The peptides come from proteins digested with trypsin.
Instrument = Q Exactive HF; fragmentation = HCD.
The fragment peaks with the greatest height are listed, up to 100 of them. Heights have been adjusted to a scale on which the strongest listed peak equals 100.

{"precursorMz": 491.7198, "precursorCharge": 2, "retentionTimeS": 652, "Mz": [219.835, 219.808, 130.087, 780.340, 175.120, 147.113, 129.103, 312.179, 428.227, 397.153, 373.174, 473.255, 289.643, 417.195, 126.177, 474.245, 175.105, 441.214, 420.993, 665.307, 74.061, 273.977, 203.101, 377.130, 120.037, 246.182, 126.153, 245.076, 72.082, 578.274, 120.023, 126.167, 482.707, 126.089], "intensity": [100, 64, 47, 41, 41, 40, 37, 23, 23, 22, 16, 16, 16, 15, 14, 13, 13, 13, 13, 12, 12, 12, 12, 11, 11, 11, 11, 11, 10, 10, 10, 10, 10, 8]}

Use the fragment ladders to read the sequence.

A neutral mass of 981.425 Da follows from the precursor at m/z 491.7198 with charge 2+.

The y-ion series, read from the C-terminus, with a start of 19.018 (water plus a proton):
y1 175.120: +156.102 = R
y2 312.179: +137.059 = H
y3 441.214: +129.035 = E
y4 578.274: +137.060 = H
y5 665.307: +87.033 = S
y6 780.340: +115.033 = D
Intact peptide (MH+) less the final y ion: 202.09 = tentatively A + M, or T + T, order unknown

What the steps support is {202.09}DSHEHR; they leave the rest open.

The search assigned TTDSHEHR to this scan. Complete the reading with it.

Gap 202.09 -> TT (202.095)
Total: 981.426 Da calculated, 981.425 Da from the precursor.

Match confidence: 99%
Ions assigned: 175.120 is y1; 312.179 is y2; 441.214 is y3; 578.274 is y4; 289.643 is y4++; 665.307 is y5; 780.340 is y6; 203.101 is b2; 74.061 is a1; 175.105 is a2; 482.707 is precursor-H2O++